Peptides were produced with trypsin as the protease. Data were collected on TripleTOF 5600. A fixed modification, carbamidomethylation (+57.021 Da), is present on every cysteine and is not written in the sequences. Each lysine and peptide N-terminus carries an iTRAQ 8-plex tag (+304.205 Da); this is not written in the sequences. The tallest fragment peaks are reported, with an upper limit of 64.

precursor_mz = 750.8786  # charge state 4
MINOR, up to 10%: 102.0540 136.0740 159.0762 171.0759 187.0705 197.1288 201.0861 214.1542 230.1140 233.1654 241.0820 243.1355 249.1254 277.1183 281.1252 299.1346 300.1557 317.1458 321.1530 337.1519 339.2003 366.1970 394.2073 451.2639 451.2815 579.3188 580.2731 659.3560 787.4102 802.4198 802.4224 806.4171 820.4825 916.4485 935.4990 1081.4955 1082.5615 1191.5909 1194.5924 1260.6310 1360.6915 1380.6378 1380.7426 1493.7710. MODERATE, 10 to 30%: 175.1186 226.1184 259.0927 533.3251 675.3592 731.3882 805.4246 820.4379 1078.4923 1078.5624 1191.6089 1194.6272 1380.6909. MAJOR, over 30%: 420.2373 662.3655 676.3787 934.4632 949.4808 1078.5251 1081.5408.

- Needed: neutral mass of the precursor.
  2999.485 Da, where the mass equals 4 times (m/z − 1.00728).

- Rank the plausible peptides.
  DLESAEELSTQIGELFEEPQIYR [99%]

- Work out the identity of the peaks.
  102.0540 (Imm-E), 136.0740 (Imm-Y), 159.0762 (internal SA), 175.1186 (y1), 187.0705 (internal GE), 201.0861 (internal AE), 226.1184 (internal PQ), 230.1140 (internal TQ), 241.0820 (internal EE-H2O), 243.1355 (internal LE), 249.1254 (internal FE-CO), 259.0927 (internal EE), 277.1183 (internal FE), 299.1346 (internal STQ-H2O), 300.1557 (internal IGE), 317.1458 (internal STQ), 321.1530 (y2-NH3), 394.2073 (y6-H2O 2+), 420.2373 (b1), 451.2639 (y3), 533.3251 (b2), 579.3188 (y4), 659.3560 (y5-NH3), 662.3655 (b3), 676.3787 (y5), 731.3882 (b4-H2O), 787.4102 (y6-H2O), 802.4198 (y13-H2O 2+), 802.4224 (b5-H2O), 805.4246 (y6), 820.4379 (b5), 916.4485 (y7-H2O), 934.4632 (y7), 949.4808 (b6), 1078.5251 (b7), 1081.5408 (y8), 1191.6089 (b8), 1194.6272 (y9), 1260.6310 (b9-H2O), 1380.6909 (y11), 1493.7710 (y12)

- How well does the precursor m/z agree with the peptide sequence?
  Computed m/z 750.8802, giving -2.2 ppm error.

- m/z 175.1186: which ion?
  Peak at m/z 175.1186, assigned y1: the last residue (R), charge 1+.

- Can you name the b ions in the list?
  b1, b2, b3, b5, b6, b7 and b8.

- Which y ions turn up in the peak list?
  y1, y3, y4, y5, y6, y7, y8, y9, y11 and y12.